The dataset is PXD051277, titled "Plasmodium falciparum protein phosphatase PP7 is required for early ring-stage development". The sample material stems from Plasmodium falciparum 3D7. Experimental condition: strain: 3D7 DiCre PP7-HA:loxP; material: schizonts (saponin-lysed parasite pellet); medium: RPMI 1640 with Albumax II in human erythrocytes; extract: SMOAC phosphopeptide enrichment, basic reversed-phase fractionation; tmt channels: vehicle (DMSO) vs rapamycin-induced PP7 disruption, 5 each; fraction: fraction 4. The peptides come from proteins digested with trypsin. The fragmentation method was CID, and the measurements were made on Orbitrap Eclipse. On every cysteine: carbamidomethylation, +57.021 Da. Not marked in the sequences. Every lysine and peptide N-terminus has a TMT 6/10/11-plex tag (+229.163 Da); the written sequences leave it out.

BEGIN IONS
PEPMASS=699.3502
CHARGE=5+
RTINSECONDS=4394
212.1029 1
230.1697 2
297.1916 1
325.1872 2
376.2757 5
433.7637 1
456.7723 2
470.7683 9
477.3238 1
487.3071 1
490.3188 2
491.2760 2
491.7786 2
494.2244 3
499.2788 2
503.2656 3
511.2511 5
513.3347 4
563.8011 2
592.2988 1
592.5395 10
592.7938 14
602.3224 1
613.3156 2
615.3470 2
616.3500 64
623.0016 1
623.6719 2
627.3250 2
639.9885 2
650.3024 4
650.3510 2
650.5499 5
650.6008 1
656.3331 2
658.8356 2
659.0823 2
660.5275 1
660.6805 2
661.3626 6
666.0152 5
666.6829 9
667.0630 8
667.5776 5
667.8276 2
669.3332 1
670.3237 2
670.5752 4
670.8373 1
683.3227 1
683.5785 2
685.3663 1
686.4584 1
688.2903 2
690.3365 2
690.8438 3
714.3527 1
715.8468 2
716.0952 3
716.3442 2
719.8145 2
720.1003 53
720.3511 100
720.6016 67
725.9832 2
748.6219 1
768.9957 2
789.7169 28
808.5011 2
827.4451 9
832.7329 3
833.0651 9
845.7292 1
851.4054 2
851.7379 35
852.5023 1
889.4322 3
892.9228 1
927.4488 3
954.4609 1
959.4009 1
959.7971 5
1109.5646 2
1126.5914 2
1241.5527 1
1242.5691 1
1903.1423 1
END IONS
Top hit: SDAIPNIGEPETGISTTEESRHEEGHNK, fairly confident, 90%
Monoisotopic mass: 3491.7170 Da
Mass error: -0.7 ppm
Matched intensity: 30%
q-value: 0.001
Organism: Plasmodium falciparum
Residues whose order the peaks leave open: S1-A3, P10-E11, T12-H26
Fragment matches: 230.1697 (tag ion), 325.1872 (internal-IPN), 376.2757 (y1), 490.3188 (y2), 503.2656 (b3), 511.2511 (internal-PNIGE), 616.3500 (b4), 714.3527 (y17+++), 789.7169 (y19+++), 827.4451 (b6), 832.7329 (y20+++), 851.7379 (y21+++), 889.4322 (y22+++), 927.4488 (y23+++), 959.7971 (y24+++), 1109.5646 (b9-NH3), 1126.5914 (b9)